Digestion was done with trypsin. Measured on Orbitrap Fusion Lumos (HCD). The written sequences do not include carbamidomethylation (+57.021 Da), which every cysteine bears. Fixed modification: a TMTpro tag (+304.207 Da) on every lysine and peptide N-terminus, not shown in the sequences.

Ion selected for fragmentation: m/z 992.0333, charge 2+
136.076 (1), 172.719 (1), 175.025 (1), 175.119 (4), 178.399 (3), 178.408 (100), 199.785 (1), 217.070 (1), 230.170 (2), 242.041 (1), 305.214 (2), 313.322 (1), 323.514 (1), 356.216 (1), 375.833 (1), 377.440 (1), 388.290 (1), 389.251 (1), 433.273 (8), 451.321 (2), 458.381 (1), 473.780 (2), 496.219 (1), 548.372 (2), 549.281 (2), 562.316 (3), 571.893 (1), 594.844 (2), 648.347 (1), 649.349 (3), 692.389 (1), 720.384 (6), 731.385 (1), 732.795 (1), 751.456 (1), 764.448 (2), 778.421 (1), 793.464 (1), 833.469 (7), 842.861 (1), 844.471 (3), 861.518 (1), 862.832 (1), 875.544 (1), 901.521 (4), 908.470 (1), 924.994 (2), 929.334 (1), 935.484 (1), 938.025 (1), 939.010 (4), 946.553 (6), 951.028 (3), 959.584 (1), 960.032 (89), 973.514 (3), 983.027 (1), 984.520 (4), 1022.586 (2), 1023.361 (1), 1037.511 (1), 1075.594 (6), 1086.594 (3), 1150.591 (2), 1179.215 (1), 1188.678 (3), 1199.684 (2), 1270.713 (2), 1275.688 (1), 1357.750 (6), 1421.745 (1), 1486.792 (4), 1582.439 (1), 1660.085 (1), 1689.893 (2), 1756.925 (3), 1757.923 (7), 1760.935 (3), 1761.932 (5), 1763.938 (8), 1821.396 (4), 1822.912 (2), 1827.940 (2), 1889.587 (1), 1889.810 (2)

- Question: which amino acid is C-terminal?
  Arginine (R)

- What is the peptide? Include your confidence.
  QESALIELM[Oxidation]VCTIR, 99%

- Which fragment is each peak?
  175.12 [y1 +R], 389.25 [y3 +TI], 549.28 [y4 +C], 648.35 [y5 +V], 908.47 [y7 +LM[Oxidation]], 1037.51 [y8 +E], 1150.59 [y9 +I], 1421.75 [y12 +SAL], 433.27 [b1 +Q], 562.32 [b2 +E], 649.35 [b3 +S], 720.38 [b4 +A], 833.47 [b5 +L], 946.55 [b6 +I], 1075.59 [b7 +E], 1188.68 [b8 +L], 731.39 [y6-64], 844.47 [y7-64], 973.51 [y8-64], 1086.59 [y9-64], 1199.68 [y10-64], 1270.71 [y11-64], 1357.75 [y12-64], 1486.79 [y13-64], 692.39 [a4], 960.03 [p-64(2+)], 983.03 [p-18(2+)], 305.21 [whole tag]

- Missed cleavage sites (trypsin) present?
  None were missed.